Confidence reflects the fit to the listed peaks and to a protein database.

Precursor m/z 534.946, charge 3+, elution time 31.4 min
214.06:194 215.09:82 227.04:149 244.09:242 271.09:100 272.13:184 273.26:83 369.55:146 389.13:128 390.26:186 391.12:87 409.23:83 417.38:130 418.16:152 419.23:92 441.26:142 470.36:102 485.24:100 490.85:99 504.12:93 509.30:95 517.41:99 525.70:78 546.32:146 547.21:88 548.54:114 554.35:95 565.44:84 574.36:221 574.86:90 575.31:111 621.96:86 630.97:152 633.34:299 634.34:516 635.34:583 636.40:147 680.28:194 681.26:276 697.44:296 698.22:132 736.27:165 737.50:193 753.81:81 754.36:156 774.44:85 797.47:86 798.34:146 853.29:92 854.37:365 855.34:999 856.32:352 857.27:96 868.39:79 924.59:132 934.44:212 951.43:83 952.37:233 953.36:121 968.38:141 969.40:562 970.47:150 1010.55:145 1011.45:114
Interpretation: DQVLHSGEGPIHSVK
Estimated confidence: secure
Mods: none; Formula: C69H111N21O23; Intensity explained: 12%; Neutral mass: 1601.816 Da; Order taken from the database: D1-Q2, S6-I11, H12-K15
Annotation:
mz,ion
244.09,b2
574.36,y11 2+
737.50,y7 or b7
630.97,y12 2+
369.55,y7 2+ or b7 2+
1010.55,y10
1011.45,y10 13C
470.36,y4

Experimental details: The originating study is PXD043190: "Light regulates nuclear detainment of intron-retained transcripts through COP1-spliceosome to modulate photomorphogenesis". Derived from Arabidopsis thaliana. The sample: genotype: DCS5 overexpression (YFP tag); treatment: immunoprecipitation bait DCS5 (YFP tag). Protease for the digest: trypsin. Instrument: Orbitrap Fusion, HCD. MS2 resolution: low (0.5 m/z tolerance).